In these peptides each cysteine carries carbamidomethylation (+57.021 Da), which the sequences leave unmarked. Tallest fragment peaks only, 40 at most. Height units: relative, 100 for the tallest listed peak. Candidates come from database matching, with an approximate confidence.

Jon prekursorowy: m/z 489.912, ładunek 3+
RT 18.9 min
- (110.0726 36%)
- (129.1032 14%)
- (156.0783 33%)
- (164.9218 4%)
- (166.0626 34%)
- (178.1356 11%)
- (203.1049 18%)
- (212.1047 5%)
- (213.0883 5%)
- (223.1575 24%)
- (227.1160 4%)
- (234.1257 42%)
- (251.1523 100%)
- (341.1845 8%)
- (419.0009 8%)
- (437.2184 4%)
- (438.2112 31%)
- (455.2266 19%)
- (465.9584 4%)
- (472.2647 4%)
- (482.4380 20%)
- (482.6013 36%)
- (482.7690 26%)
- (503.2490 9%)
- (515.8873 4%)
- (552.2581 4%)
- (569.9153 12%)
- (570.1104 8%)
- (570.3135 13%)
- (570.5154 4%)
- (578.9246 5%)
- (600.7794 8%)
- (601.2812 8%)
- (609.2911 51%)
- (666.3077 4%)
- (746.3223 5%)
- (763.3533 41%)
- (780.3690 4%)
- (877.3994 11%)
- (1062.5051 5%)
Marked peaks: 251.1523 = b(2); 609.2911 = y(11)^2; 763.3533 = y(7); 110.0726 = H immonium; 156.0783 = y(1); 438.2112 = y(4); 223.1575 = a(2); 455.2266 = int PDKN; 877.3994 = y(8); 503.2490 = y(9)^2; 341.1845 = int PDK; 601.2812 = y(11)-17^2 iso1; 600.7794 = y(11)-17^2; 213.0883 = int PD; 746.3223 = y(7)-17; 212.1047 = int NP; 552.2581 = y(5); 227.1160 = y(2); 666.3077 = y(6)
Leading candidate: LHPDKNPNNPNAH
Estimated probability: 0.99
Not ruled out: none close
PTMs: none
Calculated monoisotopic mass: 1466.7015 Da
Explained intensity: 59%
Cleavages seen: 9 of 12
From protein: DnaJ homolog subfamily C member 10 (DNAJC10, Q8IXB1)
Protein positions: 62-74
Precursor neutral mass: 1466.714 Da
Order taken from the database: L1-H2, P3-D4, P10-N11

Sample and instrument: The sample was prepared from Homo sapiens. Fragmentation was done with HCD.